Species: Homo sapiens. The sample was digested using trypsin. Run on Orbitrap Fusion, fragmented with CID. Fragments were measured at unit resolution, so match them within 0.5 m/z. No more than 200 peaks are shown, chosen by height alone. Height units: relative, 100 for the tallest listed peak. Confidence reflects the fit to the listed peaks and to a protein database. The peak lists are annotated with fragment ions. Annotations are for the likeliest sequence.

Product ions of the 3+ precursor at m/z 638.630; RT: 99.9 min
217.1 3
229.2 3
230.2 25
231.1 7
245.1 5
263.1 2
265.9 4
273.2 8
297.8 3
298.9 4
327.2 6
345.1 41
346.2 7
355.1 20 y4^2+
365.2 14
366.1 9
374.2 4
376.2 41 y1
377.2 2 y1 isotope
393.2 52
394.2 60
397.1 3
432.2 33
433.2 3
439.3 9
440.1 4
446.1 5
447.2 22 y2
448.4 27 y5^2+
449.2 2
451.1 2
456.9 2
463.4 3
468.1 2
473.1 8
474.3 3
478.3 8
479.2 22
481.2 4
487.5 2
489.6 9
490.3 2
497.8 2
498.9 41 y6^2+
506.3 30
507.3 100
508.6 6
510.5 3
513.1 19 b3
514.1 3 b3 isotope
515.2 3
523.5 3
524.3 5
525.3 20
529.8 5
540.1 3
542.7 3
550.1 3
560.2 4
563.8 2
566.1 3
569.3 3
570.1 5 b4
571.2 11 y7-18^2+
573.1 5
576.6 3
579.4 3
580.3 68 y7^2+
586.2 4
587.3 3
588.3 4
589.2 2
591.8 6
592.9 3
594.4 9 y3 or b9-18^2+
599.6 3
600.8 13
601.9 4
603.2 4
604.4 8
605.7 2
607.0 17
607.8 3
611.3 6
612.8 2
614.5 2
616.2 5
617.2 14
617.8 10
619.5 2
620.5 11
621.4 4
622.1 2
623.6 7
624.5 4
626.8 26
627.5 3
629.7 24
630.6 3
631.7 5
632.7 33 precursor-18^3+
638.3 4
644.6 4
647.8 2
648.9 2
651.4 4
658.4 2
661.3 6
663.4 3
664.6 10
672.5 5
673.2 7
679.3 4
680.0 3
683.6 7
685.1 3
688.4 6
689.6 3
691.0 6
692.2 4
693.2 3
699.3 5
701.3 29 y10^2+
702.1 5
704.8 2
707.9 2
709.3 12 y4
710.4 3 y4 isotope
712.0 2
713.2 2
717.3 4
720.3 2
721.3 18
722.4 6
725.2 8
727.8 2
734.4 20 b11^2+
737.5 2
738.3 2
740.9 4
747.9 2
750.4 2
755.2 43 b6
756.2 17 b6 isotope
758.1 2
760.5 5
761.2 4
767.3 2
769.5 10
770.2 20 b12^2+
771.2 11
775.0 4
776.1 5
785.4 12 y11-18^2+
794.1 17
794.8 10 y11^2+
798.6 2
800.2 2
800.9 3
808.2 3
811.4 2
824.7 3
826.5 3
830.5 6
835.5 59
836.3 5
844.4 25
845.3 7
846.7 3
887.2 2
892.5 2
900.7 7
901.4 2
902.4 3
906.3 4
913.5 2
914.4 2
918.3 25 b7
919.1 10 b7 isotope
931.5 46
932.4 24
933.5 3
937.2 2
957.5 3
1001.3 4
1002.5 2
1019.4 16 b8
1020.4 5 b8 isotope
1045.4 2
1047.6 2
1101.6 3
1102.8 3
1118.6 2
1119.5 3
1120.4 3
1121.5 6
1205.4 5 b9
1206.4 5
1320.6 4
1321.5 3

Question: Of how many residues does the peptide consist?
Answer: Residue count: 13.

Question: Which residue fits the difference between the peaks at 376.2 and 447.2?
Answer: Subtraction gives 71.0, which matches the residue mass of alanine (A) (71.0).

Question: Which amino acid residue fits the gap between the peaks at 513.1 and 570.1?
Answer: Taking the difference yields 57.0, in agreement with glycine (G), residue mass 57.0.

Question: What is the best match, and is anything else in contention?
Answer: {"YYWGGQYTWDM(ox)AK(tmt)": "99%"}